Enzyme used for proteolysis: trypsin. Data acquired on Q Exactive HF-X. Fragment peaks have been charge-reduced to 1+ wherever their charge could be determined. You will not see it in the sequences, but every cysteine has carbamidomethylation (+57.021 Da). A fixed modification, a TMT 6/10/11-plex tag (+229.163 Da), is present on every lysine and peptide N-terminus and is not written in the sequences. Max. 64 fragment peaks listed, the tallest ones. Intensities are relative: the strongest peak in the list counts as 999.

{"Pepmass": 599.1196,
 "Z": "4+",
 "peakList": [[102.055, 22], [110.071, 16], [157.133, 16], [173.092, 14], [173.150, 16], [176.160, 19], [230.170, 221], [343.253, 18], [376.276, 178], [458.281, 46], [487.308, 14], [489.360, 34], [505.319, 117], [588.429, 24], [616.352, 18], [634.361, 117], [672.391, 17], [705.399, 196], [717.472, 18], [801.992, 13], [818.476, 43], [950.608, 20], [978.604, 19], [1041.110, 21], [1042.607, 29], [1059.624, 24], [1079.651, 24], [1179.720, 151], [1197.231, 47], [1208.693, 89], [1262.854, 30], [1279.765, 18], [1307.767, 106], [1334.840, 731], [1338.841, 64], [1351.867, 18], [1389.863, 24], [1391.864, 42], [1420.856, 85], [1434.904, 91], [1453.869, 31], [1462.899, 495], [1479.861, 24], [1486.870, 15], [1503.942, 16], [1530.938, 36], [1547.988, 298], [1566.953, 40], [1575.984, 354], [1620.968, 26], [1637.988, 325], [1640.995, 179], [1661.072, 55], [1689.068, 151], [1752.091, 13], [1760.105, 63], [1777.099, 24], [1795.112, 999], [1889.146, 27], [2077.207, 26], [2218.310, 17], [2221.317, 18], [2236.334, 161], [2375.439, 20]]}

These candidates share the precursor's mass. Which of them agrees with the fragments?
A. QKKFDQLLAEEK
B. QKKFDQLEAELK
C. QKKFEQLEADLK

Answer: A
b and y ions matched in the spectrum: 12 for A, 7 for B and 2 for C.

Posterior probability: 99%
Peak annotations: {"1334.840": "b5", "1462.899": "b6", "1575.984": "b7", "1547.988": "a7", "230.170": "whole tag", "705.399": "y4", "376.276": "y1", "1689.068": "b8", "505.319": "y2", "634.361": "y3", "1434.904": "a6", "1760.105": "b9", "1661.072": "a8", "1197.231": "p++", "818.476": "y5", "1042.607": "y7-NH3", "1889.146": "b10", "1059.624": "y7", "102.055": "immonium E", "616.352": "y3-H2O", "487.308": "y2-H2O"}